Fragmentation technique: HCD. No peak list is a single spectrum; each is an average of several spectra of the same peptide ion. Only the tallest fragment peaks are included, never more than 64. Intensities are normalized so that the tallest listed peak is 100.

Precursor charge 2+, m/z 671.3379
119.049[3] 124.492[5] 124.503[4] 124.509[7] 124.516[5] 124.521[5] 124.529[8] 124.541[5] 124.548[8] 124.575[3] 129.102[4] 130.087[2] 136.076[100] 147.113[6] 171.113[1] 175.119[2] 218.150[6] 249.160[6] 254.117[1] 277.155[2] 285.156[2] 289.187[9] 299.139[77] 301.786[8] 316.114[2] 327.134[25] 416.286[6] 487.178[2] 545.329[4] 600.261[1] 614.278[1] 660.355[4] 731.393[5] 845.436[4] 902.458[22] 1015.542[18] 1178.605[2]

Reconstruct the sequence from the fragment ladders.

The neutral mass calculated from the precursor m/z 671.3379 and charge 2+ is 1340.661 Da.

y series read C-terminus first; origin at water plus a proton (19.018):
y1 147.113: +128.095 = K
y2 218.150: +71.037 = A
y3 289.187: +71.037 = A
y4 416.286: +127.099 = L/I(+14.02)
y5 545.329: +129.043 = E
y6 660.355: +115.026 = D
y7 731.393: +71.038 = A
y8 845.436: +114.043 = N
y9 902.458: +57.022 = G
y10 1015.542: +113.084 = L/I
y11 1178.605: +163.063 = Y
MH+ - last y ion: 163.06 = Y

The assignment is YYLGNADEI[Methyl]AAK, and calculation gives its mass as 1340.661 Da. The steps do not tell L from I, so the letters chosen there are not shown by the ladders.

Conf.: almost certain
Peaks accounted for: y1 147.113 | y2 218.150 | y3 289.187 | y4 416.286 | y5 545.329 | y6 660.355 | y7 731.393 | y8 845.436 | y9 902.458 | y10 1015.542 | y11 1178.605 | b2 327.134 | y1-H2O 129.102 | y1-NH3 130.087 | a2 299.139 | internal LG 171.113 | internal YL-CO 249.160 | internal YL 277.155 | internal LGN 285.156 | internal ADE 316.114 | immonium Y 136.076